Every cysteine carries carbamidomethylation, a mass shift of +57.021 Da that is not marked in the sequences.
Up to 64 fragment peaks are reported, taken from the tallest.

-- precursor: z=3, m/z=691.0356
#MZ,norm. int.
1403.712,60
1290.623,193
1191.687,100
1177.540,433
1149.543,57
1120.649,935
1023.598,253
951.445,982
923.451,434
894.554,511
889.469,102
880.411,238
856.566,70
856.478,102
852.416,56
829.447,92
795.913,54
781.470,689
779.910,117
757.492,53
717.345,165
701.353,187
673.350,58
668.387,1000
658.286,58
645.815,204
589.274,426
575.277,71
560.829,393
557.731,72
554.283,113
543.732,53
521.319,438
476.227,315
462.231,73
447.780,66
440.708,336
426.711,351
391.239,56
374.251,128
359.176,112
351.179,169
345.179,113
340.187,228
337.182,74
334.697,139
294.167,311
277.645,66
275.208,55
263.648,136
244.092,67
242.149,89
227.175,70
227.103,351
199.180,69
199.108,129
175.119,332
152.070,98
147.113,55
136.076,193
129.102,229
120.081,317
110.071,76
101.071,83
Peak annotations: none made
Peptide call: unassigned
Precursor neutral mass: 2070.085 Da

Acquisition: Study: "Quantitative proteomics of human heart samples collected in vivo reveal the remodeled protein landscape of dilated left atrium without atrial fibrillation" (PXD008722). Sample source (organism): Homo sapiens. Experimental condition: material: right atrium biopsy; clinical group: mitral valve regurgitation; fraction: 7. Digested with trypsin. MS instrument: Q Exactive | fragmentation: HCD.